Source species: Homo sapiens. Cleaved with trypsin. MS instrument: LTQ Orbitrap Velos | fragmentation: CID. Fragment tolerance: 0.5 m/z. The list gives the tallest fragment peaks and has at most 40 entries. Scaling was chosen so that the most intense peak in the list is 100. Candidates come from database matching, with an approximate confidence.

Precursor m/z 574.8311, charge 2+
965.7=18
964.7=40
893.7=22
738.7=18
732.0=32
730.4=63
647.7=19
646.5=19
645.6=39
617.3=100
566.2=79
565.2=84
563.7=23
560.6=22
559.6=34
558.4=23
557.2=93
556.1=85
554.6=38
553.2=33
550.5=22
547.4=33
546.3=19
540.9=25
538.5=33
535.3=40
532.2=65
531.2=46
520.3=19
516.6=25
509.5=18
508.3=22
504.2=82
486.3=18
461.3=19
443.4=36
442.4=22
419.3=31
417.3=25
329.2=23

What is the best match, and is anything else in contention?
LAAYLISLER (99%)

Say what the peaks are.
417.3	y3
504.2	y4
617.3	y5
730.4	y6
893.7	y7
964.7	y8
419.3	b4
532.2	b5
645.6	b6
486.3	y4-H2O
646.5	b6 isotope
965.7	y8 isotope

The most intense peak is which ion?
m/z 617.3 represents y5, namely the last 5 residues (ISLER), charge 1+.

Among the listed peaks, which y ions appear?
y3, y4, y5, y6, y7 and y8.